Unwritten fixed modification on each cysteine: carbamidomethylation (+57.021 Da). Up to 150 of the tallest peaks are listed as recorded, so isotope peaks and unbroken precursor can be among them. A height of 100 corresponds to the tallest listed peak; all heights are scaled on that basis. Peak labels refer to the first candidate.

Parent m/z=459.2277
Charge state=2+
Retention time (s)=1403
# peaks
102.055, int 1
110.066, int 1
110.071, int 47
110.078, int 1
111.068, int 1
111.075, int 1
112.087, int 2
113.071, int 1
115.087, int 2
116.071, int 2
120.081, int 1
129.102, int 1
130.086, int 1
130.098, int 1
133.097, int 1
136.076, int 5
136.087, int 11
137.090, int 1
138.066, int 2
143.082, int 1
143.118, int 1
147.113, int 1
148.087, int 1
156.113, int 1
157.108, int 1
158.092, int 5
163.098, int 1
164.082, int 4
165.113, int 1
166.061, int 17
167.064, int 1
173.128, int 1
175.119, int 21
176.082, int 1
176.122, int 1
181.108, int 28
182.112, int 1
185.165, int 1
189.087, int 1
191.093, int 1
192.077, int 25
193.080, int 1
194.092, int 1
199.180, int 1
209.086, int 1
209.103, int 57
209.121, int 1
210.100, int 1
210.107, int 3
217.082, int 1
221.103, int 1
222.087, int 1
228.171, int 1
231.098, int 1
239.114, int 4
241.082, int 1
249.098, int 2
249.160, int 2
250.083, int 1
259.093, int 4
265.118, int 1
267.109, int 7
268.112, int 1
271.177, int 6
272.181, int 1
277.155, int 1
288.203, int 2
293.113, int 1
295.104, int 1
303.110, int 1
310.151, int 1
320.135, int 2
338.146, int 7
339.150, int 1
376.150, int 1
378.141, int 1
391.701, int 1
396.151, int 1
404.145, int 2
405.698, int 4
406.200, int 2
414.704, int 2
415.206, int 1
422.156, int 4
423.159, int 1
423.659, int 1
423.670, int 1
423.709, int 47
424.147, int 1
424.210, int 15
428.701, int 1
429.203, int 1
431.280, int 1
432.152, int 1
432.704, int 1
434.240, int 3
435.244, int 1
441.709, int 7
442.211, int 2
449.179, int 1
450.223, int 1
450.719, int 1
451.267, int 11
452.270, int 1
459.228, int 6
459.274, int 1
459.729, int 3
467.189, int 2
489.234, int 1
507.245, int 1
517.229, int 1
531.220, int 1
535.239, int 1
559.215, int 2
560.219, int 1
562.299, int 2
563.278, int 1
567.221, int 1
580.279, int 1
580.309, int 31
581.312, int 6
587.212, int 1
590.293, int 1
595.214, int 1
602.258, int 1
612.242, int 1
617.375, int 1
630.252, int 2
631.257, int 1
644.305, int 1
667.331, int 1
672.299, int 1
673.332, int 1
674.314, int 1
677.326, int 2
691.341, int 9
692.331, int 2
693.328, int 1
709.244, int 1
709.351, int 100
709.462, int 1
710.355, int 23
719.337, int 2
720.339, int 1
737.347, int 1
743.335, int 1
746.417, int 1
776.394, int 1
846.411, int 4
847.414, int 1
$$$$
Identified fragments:
102.06,immonium E
110.07,immonium H
111.08,immonium H iso1
112.09,immonium R-NH3
136.08,immonium Y
157.11,y1-H2O
158.09,y1-NH3
175.12,y1
176.12,y1 iso1
181.11,a2
182.11,a2 iso1
191.09,b2-H2O
209.10,b2
210.11,b2 iso1
231.10,int. EE-CO
239.11,int. HE-CO
241.08,int. EE-H2O
249.10,int. HE-H2O
249.16,int. YI-CO
259.09,int. EE
265.12,int. EY-CO
267.11,int. HE
268.11,int. HE iso1
271.18,y2-NH3
272.18,y2-NH3 iso1
277.16,int. YI
288.20,y2
293.11,int. EY
310.15,a3
320.14,b3-H2O
338.15,b3
339.15,b3 iso1
378.14,int. HEE-H2O
396.15,int. HEE
404.15,int. EEY-H2O
406.20,int. EYI
414.70,y6-H2O²⁺
415.21,y6-H2O²⁺ iso1
422.16,int. EEY
423.16,int. EEY iso1
423.71,y6²⁺
424.21,y6²⁺ iso1
434.24,y3-NH3
435.24,y3-NH3 iso1
449.18,b4-H2O
450.22,precursor-H2O²⁺
450.72,precursor-NH3²⁺
451.27,y3
452.27,y3 iso1
459.23,precursor²⁺
459.73,precursor²⁺ iso1
467.19,b4
535.24,int. EEYI
559.22,int. HEEY
560.22,int. HEEY iso1
562.30,y4-H2O
563.28,y4-NH3
580.31,y4
581.31,y4 iso1
602.26,a5
612.24,b5-H2O
630.25,b5
631.26,b5 iso1
691.34,y5-H2O
692.33,y5-NH3
693.33,y5-NH3 iso1
709.35,y5
710.36,y5 iso1
743.34,b6
846.41,y6
847.41,y6 iso1
Putative IDs: {"AHEEYIR": "secure, 99%"}
Chemical formula: C40H60N12O13
Matched intensity: 81%
Taxon: Mus musculus
Precursor neutral mass: 916.441 Da
Peptide ends: one end was not made by the enzyme
Residues the ladder does not order: none

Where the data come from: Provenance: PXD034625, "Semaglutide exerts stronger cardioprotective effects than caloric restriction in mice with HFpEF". Source organism: Mus musculus. Sample details: material: blood plasma. Protease used: trypsin. Ion dissociation was performed by HCD.